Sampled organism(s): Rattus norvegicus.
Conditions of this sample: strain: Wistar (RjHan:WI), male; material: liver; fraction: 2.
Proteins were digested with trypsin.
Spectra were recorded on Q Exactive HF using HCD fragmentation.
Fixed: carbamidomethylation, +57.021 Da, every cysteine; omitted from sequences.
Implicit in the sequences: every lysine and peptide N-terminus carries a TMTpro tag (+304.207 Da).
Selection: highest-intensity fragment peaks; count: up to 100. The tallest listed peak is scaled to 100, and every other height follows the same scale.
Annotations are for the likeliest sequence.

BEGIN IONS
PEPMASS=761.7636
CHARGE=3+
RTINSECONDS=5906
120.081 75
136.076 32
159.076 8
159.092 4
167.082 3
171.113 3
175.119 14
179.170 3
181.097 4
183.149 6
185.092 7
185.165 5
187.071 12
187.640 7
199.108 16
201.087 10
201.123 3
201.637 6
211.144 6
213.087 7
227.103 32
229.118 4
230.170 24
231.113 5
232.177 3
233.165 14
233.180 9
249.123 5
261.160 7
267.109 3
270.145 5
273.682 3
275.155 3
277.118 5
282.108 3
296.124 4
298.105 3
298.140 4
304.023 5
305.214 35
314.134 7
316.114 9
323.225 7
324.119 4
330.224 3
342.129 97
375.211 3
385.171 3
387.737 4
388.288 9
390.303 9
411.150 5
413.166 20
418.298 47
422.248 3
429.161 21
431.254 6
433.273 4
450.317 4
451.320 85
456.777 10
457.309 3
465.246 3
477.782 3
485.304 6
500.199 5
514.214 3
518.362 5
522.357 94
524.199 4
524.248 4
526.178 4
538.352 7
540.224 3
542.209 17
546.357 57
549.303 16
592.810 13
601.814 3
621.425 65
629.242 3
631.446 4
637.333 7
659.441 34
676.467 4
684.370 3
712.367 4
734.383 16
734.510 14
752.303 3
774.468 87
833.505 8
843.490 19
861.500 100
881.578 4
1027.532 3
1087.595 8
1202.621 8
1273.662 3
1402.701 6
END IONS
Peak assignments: [(451.320, "y1 +K"), (522.357, "y2 +A"), (621.425, "y3 +V"), (734.510, "y4 +I"), (881.578, "y5 +F"), (418.298, "b1 +L"), (546.357, "b2 +Q"), (659.441, "b3 +L"), (774.468, "b4 +D"), (861.500, "b5 +S"), (1087.595, "b7 +PE"), (1202.621, "b8 +D"), (1273.662, "b9 +A"), (1402.701, "b10 +E"), (843.490, "b5-H2O"), (390.303, "a1"), (518.362, "a2"), (631.446, "a3"), (833.505, "a5"), (159.076, "int(DA-CO)"), (167.082, "int(SP-H2O)"), (171.113, "int(VA)"), (185.092, "int(SP)"), (187.071, "int(DA)"), (199.108, "int(PE-CO)"), (201.087, "int(AE)"), (201.123, "int(LD-CO)"), (227.103, "int(PE)"), (229.118, "int(LD)"), (233.165, "int(FI-CO)"), (249.123, "int(EF-CO)"), (261.160, "int(FI)"), (277.118, "int(EF)"), (296.124, "int(SPE-H2O)"), (298.105, "int(EDA-H2O)"), (314.134, "int(SPE)"), (316.114, "int(EDA)"), (324.119, "int(PED-H2O)"), (342.129, "int(PED)"), (413.166, "int(PEDA)"), (429.161, "int(DSPE)"), (542.209, "int(PEDAE)"), (120.081, "immonium F"), (305.214, "cleaved tag")]
Candidates, best first:
- LQLDSPEDAEFIVAK: 99%
Modified residues: only the fixed ones | Calculated monoisotopic mass: 2282.2655 Da | Mass error: +1.5 ppm | Explained intensity: 76% | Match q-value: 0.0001 | Source protein: 26S proteasome non-ATPase regulatory subunit 3 (Psmd3, A6HIT6) | Location: 422-436